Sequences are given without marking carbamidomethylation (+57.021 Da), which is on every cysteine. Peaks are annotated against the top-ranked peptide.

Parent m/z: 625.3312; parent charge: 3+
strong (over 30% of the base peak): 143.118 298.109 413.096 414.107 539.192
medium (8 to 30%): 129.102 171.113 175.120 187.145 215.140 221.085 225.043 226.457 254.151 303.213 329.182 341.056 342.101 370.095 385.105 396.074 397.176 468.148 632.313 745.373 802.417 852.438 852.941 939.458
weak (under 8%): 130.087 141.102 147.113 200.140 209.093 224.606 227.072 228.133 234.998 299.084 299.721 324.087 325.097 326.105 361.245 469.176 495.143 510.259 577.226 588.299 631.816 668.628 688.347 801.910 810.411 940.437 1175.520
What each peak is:
143.118	a2
171.113	b2
175.120	y1
254.151	b3-H2O
303.213	y2
329.182	int(TIN)
588.299	y9(2+)
631.816	y10(2+)
632.313	y10(2+) 13C
688.347	y11(2+)
745.373	y12(2+)
801.910	y13(2+)
802.417	y13(2+) 13C
810.411	y6
852.438	y14(2+)
852.941	y14(2+) 13C
939.458	y7
Proposed sequence: GITINISHVEYQTDKR, firm
PTMs: none
Elemental formula: C81H132N24O27
Monoisotopic mass: 1872.9694 Da
Error: +1.3 ppm
Cleavages seen: 10 of 15
Observed mass: 1872.972 Da
Residues the ladder does not order: G1-I2, H8-V9, Y11-D14

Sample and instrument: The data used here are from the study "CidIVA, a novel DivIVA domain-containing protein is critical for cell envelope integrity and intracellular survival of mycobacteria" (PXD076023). Conditions of this sample: organism: Mycobacterium smegmatis; material: cell lysate immunoprecipitate; treatment: anti-FLAG pull-down; time: 12 h growth. Digested with trypsin. Data were collected with HCD fragmentation on orbitrap.